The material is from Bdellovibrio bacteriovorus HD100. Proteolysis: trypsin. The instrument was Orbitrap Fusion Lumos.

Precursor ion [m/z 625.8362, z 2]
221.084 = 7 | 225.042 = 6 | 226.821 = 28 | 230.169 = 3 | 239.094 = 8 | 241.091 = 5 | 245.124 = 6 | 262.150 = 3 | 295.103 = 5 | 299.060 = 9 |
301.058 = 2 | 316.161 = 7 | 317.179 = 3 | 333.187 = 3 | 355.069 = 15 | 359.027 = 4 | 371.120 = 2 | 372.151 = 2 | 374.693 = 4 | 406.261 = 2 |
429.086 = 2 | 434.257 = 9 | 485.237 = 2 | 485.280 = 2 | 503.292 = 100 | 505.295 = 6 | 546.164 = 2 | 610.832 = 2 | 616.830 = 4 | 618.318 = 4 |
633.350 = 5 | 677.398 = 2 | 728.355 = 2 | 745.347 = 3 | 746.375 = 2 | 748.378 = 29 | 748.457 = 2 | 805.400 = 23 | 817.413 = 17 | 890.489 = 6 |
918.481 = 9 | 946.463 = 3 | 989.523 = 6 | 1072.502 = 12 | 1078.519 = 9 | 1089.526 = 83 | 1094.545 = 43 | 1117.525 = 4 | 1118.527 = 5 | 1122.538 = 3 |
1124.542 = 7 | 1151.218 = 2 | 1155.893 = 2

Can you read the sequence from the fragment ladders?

With a charge of 2+, the precursor at m/z 625.8362 amounts to 1249.658 Da as a neutral molecule.

We read the y series from the C-terminus, starting from water plus a proton (19.018):
y2 262.150: +243.132 = a gap (could be R + S, in either order)
y3 333.187: +71.037 = A
y5 503.292: +170.105 = a gap (could be A + V, or G + L/I, in either order)
y6 618.318: +115.026 = D
y7 746.375: +128.057 = Q
y8 817.413: +71.038 = A
From the final y ion to the full peptide (MH+): 433.25 = E with the terminal +304.21

Series: b; read from: N-terminus; start: a proton (1.007):
b1 434.257: +433.250 = E with the terminal +304.21
b2 505.295: +71.038 = A
b3 633.350: +128.055 = Q
b4 748.378: +115.028 = D
b5 805.400: +57.022 = G
b6 918.481: +113.081 = L/I
b7 989.523: +71.042 = A
Delta mass, final b ion to full peptide (MH+ minus water): 243.13 = a gap (could be R + S, in either order)

What the steps support is (+304.21)-EAQDGLA[gap 243.132]; they leave the rest open. L is written for L/I.

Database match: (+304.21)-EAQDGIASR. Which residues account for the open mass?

243.132 Da is SR, whose residues add up to 243.133.
Its calculated mass is 1249.659 Da, and the precursor gives 1249.658.

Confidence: very high, 99%
Fragment ions: [(503.292, "y5"), (748.378, "b4"), (805.400, "b5"), (817.413, "y8"), (918.481, "b6"), (434.257, "b1"), (316.161, "y3-NH3"), (245.124, "y2-NH3"), (890.489, "a6"), (505.295, "b2"), (989.523, "b7"), (633.350, "b3"), (616.830, "parent-H2O++"), (618.318, "y6"), (333.187, "y3"), (262.150, "y2"), (746.375, "y7"), (406.261, "a1"), (485.280, "y5-H2O"), (372.151, "int. AQDG")]